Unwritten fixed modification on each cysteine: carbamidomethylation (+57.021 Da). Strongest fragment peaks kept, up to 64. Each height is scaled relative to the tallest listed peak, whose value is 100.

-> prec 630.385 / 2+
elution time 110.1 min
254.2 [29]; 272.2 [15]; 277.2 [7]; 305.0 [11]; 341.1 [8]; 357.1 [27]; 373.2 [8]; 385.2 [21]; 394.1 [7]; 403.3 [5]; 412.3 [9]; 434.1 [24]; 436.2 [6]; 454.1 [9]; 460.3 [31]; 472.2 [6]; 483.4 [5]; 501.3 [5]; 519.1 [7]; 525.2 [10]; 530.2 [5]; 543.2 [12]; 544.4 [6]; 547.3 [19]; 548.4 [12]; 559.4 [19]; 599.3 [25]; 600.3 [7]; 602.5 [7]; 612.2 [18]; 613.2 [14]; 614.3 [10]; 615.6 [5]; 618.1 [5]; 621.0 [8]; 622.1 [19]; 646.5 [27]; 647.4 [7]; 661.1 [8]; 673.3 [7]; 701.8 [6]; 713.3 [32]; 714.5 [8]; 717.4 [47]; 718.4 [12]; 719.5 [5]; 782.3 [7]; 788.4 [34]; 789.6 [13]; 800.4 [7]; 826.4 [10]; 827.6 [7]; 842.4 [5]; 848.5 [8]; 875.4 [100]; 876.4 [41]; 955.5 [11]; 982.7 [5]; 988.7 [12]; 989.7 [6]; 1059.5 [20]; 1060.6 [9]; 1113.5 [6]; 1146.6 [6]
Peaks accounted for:
m/z 373.2: y3 +LLK
m/z 460.3: y4 +S
m/z 559.4: y5 +V
m/z 646.5: y6 +S
m/z 717.4: y7 +A
m/z 788.4: y8 +A
m/z 875.4: y9 +S
m/z 988.7: y10 +I
m/z 1059.5: y11 +A
m/z 530.2: y11++
m/z 1146.6: y12 +S
m/z 272.2: b3 +ISA
m/z 385.2: b4 +I
m/z 472.2: b5 +S
m/z 543.2: b6 +A
m/z 800.4: b9 +ASV
m/z 1113.5: b12 +SLL
m/z 254.2: b3-H2O
m/z 454.1: b5-H2O
m/z 525.2: b6-H2O
m/z 782.3: b9-H2O
m/z 982.7: b11-H2O
m/z 357.1: a4
m/z 673.3: a8
m/z 544.4: b6 isotope
m/z 647.4: y6 isotope
m/z 718.4: y7 isotope
m/z 789.6: y8 isotope
m/z 876.4: y9 isotope
m/z 989.7: y10 isotope
m/z 1060.6: y11 isotope
Candidate peptides:
* ISAISAASVSLLK	firm
Modifications: none; Calculated mass: 1258.7497 Da; Share of listed intensity explained: 62%; Protein match: 3-demethoxyubiquinol 3-hydroxylase (ubiF, P75728); Species: Escherichia coli; Neutral mass: 1258.755 Da; Stretches of unproven order: none

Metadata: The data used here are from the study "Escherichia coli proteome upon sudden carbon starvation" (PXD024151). Material from Escherichia coli was analysed. Experimental condition: material: cells. The proteins underwent trypsin digestion. Tandem mass spectra were obtained on LTQ Orbitrap Elite by means of CID fragmentation. Expect fragment mass errors of up to 0.5 m/z.